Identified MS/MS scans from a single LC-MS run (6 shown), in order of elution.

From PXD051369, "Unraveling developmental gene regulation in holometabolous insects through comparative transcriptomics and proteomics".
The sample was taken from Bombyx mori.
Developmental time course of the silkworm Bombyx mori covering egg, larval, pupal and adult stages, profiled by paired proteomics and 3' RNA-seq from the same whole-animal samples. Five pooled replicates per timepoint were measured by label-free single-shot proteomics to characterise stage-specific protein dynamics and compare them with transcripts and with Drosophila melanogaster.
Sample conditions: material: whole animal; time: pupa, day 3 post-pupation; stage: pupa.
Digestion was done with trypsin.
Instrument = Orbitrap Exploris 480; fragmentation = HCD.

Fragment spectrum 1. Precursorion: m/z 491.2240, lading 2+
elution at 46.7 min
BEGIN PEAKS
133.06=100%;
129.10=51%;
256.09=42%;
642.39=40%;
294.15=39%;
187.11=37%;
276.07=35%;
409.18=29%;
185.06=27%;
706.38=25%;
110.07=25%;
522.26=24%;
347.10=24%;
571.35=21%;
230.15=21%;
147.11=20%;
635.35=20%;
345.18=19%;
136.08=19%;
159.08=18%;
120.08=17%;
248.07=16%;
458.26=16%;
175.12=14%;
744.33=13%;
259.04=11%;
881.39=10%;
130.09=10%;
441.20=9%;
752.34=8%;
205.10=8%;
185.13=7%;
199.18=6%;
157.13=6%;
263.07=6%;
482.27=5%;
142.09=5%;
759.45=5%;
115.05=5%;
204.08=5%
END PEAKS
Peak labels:
129.10,y1-H2O
642.39,y6-CH4SO
294.15,y2
276.07,b2
409.18,y3
706.38,y6
522.26,y4
347.10,b3
571.35,y5-CH4SO
230.15,y2-CH4SO
147.11,y1
635.35,y5
345.18,y6-NH3²⁺
248.07,a2
458.26,y4-CH4SO
130.09,y1-NH3
Top hit: DC(cam)ALIDM(ox)K
Reliability: 0.99
Other contenders: n/a
Elemental formula: C39H68N10O15S2
Calculated monoisotopic mass: 980.4307 Da
Neutral mass: 980.433 Da

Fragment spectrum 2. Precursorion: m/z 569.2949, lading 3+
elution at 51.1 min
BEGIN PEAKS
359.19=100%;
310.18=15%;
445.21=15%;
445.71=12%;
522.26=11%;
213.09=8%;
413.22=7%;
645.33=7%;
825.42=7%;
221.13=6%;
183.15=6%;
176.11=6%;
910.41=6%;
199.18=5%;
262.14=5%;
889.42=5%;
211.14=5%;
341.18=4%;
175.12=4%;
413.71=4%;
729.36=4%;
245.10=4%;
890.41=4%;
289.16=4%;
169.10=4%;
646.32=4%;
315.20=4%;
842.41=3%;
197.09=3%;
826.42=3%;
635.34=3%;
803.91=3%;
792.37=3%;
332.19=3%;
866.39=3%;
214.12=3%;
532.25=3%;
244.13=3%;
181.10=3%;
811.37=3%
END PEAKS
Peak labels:
310.18,y2
522.26,y4
197.09,b2-NH3
635.34,y5
803.91,y13²⁺
214.12,b2
811.37,b7-NH3
Top hit: VNEDKELDKLPDYK
Reliability: 0.90
Other contenders: n/a
Elemental formula: C75H120N18O27
Calculated monoisotopic mass: 1704.8570 Da
Protein match: Proteasome 26S non-ATPase subunit 12 (692900, Q2F5W8)
Neutral mass: 1704.863 Da

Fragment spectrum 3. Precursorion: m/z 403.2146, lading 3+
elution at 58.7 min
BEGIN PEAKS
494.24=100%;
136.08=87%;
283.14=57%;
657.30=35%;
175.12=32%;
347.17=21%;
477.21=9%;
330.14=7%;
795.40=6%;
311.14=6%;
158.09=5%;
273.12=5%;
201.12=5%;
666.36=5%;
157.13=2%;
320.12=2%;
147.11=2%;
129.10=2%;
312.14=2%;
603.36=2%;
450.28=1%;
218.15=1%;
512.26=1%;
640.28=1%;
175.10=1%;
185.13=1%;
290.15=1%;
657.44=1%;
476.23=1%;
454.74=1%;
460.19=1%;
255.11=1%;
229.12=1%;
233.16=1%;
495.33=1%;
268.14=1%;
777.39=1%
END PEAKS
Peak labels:
175.12,y1
795.40,y6
158.09,y1-NH3
666.36,y5
157.13,a2
450.28,y3
512.26,y8²⁺
185.13,b2
454.74,y7²⁺
777.39,y6-H2O
Top hit: LADIESEFKR
Reliability: 0.90
Other contenders: n/a
Elemental formula: C53H86N14O18
Calculated monoisotopic mass: 1206.6245 Da
Neutral mass: 1206.622 Da

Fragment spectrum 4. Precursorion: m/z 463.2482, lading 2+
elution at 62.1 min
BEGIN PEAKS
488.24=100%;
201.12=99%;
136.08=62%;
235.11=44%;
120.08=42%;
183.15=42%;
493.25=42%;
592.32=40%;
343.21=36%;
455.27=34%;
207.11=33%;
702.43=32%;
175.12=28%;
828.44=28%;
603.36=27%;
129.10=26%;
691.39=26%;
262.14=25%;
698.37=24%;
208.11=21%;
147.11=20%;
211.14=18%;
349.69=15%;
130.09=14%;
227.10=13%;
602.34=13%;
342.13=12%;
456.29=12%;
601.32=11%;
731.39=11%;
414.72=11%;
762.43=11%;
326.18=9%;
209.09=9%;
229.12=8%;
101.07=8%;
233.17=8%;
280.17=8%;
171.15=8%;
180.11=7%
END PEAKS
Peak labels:
136.08,imm(Y)
235.11,b2
120.08,imm(F)
493.25,y5
592.32,y6
207.11,a2
175.12,y1
691.39,y7
762.43,y8
Top hit: YAVVGFGGR
Reliability: 0.99
Other contenders: n/a
Elemental formula: C43H64N12O11
Calculated monoisotopic mass: 924.4818 Da
Protein match: Vitellogenin domain-containing protein (101743290, A0A8R2M810)
Neutral mass: 924.482 Da

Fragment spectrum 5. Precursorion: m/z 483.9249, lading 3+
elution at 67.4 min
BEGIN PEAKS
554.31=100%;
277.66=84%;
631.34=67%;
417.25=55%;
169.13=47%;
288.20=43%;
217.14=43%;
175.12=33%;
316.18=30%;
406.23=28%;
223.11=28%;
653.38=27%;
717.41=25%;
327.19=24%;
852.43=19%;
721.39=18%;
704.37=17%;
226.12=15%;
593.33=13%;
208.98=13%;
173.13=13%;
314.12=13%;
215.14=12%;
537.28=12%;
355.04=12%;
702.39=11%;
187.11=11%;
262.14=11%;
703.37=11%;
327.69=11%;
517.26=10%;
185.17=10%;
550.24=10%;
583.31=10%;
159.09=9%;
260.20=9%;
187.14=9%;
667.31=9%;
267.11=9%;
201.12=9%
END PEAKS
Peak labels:
631.34,y6
316.18,y6²⁺
406.23,y4
173.13,a2
702.39,y7
517.26,y5-NH3
583.31,b6-H2O
201.12,b2
Top hit: VTLEGTFAPQTGTK
Reliability: 0.90
Other contenders: n/a
Elemental formula: C64H104N16O22
Calculated monoisotopic mass: 1448.7511 Da
Protein match: Voltage-dependent anion-selective channel protein 3 (101739703, A0A8R2APP9)
Neutral mass: 1448.753 Da

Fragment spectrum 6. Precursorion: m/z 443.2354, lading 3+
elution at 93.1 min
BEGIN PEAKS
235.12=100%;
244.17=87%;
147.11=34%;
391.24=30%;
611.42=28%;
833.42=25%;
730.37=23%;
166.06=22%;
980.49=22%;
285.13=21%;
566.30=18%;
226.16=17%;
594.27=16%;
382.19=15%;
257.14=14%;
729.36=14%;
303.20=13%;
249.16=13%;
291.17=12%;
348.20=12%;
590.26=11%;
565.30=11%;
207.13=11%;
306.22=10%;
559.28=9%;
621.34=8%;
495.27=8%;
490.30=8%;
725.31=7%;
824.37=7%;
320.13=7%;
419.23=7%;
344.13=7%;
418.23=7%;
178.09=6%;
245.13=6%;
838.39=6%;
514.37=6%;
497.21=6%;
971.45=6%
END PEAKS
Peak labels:
244.17,y2
147.11,y1
391.24,y3
833.42,y7
980.49,y8
226.16,y2-H2O
594.27,int(PHFPD)
382.19,int(PHF)
348.20,b3
559.28,y9²⁺
621.34,y5
495.27,b4
490.30,y4
725.31,int(PHFPDM)
344.13,int(PDM)
838.39,b7
497.21,int(HFPD)
Top hit: IPHFPDMVFPK
Reliability: 0.99
Other contenders: n/a
Elemental formula: C65H94N14O14S
Calculated monoisotopic mass: 1326.6795 Da
Neutral mass: 1326.684 Da